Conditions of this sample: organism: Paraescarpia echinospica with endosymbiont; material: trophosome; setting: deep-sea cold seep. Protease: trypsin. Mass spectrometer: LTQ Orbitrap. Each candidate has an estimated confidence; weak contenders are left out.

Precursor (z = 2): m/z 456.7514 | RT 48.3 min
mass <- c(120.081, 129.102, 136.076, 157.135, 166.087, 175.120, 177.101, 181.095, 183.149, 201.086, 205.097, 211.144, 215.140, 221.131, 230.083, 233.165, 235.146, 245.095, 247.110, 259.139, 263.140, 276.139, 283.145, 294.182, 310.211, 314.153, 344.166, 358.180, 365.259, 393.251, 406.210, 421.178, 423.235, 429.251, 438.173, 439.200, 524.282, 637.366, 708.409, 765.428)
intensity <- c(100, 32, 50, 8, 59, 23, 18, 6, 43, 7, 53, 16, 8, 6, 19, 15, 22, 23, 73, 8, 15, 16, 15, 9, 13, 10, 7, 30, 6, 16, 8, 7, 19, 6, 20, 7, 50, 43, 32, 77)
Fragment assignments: y1 at 175.120 | y3 at 423.235 | y4 at 524.282 | y5 at 637.366 | y6 at 708.409 | y7 at 765.428 | b2 at 205.097 | b3 at 276.139 | y2-NH3 at 259.139 | y3-NH3 at 406.210 | a2 at 177.101 | LT internal at 215.140 | immonium F at 120.081
Proposed peptides:
1) FGALTFTR, 0.99
Mods: none | Elemental formula: C43H65N11O11 | Monoisotopic mass: 911.4865 Da | Intensity explained: 46% | Bonds covered: 6 of 7 | Observed mass: 911.488 Da